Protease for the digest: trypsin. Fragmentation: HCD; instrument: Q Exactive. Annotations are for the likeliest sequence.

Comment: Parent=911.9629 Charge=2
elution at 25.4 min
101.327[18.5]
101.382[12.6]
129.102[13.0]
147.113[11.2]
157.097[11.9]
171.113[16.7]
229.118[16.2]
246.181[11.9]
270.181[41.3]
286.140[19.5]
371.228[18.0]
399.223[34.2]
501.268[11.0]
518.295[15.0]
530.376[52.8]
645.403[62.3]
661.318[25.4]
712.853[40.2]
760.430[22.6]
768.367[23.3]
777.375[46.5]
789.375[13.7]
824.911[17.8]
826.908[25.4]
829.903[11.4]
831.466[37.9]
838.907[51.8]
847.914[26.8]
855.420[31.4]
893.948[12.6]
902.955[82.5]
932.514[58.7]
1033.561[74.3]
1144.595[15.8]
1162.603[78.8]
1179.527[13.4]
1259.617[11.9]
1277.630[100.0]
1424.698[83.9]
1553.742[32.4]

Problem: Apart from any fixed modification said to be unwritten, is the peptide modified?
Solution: No, nothing to report.

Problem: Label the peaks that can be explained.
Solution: y1 +K 147.11; y2 +V 246.18; y4 +RK 530.38; y5 +D 645.40; y6 +D 760.43; y7 +A 831.47; y8 +T 932.51; y9 +T 1033.56; y10 +E 1162.60; y11 +D 1277.63; y12 +F 1424.70; y12^2+ 712.85; y13 +E 1553.74; y13^2+ 777.38; y14^2+ +V 826.91; y15^2+ +G 855.42; b2 +LG 171.11; b3 +V 270.18; b4 +E 399.22; b6 +FD 661.32; b14^2+ 789.38; b15^2+ +V 838.91; y1-18 129.10; y10-18 1144.60; y11-18 1259.62; y13-18^2+ 768.37; b15-18^2+ 829.90; a4 371.23; precursor-18^2+ 902.96; internal GV 157.10; internal VE 229.12; internal GVE 286.14

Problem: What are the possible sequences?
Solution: LGVEFDETTADDRKVK
P(correct): 99%

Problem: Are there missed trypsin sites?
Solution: The number of missed sites is 2: after R13 and K14.

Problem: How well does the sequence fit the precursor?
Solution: Using the theoretical m/z of 911.9627, one obtains an error of +0.2 ppm.